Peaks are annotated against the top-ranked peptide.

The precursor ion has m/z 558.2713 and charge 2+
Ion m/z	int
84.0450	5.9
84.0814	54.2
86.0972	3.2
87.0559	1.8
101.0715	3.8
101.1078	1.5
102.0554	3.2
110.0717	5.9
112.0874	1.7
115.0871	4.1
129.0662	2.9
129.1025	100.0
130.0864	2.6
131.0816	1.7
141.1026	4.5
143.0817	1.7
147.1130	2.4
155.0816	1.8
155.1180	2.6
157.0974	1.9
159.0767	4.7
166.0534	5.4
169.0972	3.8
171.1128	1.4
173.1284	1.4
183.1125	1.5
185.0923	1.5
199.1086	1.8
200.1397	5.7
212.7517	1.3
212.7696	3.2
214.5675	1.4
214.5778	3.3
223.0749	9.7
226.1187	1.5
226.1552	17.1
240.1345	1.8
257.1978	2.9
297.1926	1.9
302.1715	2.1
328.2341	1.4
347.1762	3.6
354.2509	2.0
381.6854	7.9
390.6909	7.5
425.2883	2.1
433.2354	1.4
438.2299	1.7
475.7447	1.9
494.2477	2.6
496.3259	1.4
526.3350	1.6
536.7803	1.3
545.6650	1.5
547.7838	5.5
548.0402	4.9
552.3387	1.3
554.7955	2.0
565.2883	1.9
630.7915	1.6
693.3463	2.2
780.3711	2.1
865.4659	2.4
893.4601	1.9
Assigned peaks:
mz,ion
166.0534,y1 +M(ox)
223.0749,y2 +G
494.2477,b4
565.2883,b5 +A
693.3463,b6 +Q
347.1762,b6^2
780.3711,b7 +S
390.6909,b7^2
893.4601,b8 +I
475.7447,b9^2 +G
159.0767,y2-64
381.6854,b7-18^2
438.2299,b8-18^2
865.4659,a8
84.0450,imm. E-18
86.0972,imm. L/I
101.0715,imm. Q
102.0554,imm. E
110.0717,imm. H
112.0874,imm. R-17
Match: REAHAQSIGM(ox) (very strong)
PTMs: oxidation on M10
Elemental formula: C44H74N16O16S
Theoretical neutral mass: 1114.5189 Da
Error: +8.2 ppm
Share of listed intensity explained: 23%
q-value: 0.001
Neutral mass: 1114.528 Da

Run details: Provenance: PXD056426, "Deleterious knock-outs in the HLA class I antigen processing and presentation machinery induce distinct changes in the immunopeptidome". Taxonomy: Homo sapiens. No protease was used to prepare these peptides. Measured on Q Exactive HF (HCD).